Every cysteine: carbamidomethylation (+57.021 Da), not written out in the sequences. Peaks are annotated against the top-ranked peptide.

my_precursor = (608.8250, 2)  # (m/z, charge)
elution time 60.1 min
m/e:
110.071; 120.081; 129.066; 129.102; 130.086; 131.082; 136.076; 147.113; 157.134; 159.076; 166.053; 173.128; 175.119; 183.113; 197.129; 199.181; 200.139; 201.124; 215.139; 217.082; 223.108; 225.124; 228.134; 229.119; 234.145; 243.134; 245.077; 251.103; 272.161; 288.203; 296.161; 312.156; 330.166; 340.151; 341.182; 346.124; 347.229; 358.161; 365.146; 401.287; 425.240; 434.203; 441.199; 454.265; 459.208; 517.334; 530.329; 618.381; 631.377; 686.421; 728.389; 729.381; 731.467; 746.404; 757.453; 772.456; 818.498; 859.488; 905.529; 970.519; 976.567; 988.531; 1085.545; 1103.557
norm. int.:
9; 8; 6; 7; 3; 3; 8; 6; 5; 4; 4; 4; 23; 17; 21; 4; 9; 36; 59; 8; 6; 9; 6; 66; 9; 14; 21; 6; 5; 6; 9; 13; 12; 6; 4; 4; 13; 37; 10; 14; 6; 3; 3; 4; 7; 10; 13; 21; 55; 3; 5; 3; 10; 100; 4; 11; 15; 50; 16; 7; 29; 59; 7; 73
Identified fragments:
175.119 y1 +R
288.203 y2 +L
401.287 y3 +L
530.329 y4 +E
631.377 y5 +T
746.404 y6 +D
859.488 y7 +I
988.531 y8 +E
1103.557 y9 +D
229.119 b2 +ID
358.161 b3 +E
728.389 y6-H2O
729.381 y6-NH3
970.519 y8-H2O
1085.545 y9-H2O
340.151 b3-H2O
201.124 a2
330.166 a3
215.139 internal EI-CO
217.082 internal DT
225.124 internal EI-H2O
243.134 internal EI
245.077 internal DE
346.124 internal DTE
459.208 internal EIDT
Peptide candidates:
1. IDEIDTELLR	0.99
Formula: C52H89N13O20
Bond coverage: 9 of 9
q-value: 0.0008
Protein: Bifunctional chorismate mutase/prephenate dehydratase (pheA, A0A857DID0)
Residues: 16-25
Species: Dehalobacter restrictus
Observed mass: 1215.635 Da
Order not shown by the fragments: none

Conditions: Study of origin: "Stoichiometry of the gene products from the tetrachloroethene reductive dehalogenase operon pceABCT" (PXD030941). This sample is of Dehalobacter restrictus origin. The enzyme used for digestion was trypsin. MS/MS on Orbitrap Exploris 480, fragmentation by HCD.